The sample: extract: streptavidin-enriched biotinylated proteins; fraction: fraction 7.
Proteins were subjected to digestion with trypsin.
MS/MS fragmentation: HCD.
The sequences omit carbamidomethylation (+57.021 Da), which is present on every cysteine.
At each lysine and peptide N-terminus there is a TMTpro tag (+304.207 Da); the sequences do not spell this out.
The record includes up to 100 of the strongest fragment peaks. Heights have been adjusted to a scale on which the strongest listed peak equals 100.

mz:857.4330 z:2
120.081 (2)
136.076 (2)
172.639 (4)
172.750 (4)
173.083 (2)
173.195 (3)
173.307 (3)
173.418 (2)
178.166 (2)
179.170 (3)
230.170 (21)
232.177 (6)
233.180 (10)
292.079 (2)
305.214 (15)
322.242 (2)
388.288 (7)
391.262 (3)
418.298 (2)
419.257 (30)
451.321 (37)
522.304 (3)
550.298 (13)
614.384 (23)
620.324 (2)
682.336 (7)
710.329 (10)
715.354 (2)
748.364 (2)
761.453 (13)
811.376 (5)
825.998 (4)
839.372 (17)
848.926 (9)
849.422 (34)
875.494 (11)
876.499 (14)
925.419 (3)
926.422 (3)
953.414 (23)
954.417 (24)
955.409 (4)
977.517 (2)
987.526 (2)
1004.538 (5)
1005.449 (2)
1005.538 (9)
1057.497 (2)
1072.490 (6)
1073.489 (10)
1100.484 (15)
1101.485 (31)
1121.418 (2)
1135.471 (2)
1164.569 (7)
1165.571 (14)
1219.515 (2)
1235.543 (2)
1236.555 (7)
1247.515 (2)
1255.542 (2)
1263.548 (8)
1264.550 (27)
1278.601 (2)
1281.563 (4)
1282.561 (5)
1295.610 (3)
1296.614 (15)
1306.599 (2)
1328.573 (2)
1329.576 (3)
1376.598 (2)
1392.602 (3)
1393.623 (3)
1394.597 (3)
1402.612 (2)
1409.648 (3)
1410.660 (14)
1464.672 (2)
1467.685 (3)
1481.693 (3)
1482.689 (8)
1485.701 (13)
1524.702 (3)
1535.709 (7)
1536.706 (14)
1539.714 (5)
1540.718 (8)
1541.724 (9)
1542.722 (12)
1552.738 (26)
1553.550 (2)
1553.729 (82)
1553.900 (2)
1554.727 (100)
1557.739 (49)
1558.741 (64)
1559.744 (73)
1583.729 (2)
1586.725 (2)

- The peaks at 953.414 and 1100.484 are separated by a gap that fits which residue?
  The residue matching the gap of 147.070 is phenylalanine (F), residue mass 147.068.

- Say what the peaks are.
  451.321 is y1 | 419.257 is b1 | 954.417 is b5+i | 614.384 is y2 | 953.414 is b5 | 839.372 is b4 | 1100.484 is b6 | 305.214 is cleaved tag | 550.298 is b2 | 761.453 is y3 | 875.494 is y4 | 710.329 is b3 | 848.926 is parent-NH3(2+) | 1263.548 is b7 | 1164.569 is y6 | 682.336 is a3 | 1072.490 is a6 | 1004.538 is y5 | 811.376 is a4 | 391.262 is a1 | 522.304 is a2 | 1295.610 is y7 | 925.419 is a5 | 120.081 is immonium F | 136.076 is immonium Y

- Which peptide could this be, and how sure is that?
  1. NMCENFYK	99%

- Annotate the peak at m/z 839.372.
  Assignment for m/z 839.372: b4, i.e. the first 4 residues (NMCE), charge 1+.

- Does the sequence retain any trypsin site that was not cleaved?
  Count: 0.

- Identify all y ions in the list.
  y1, y2, y3, y4, y5, y6 and y7.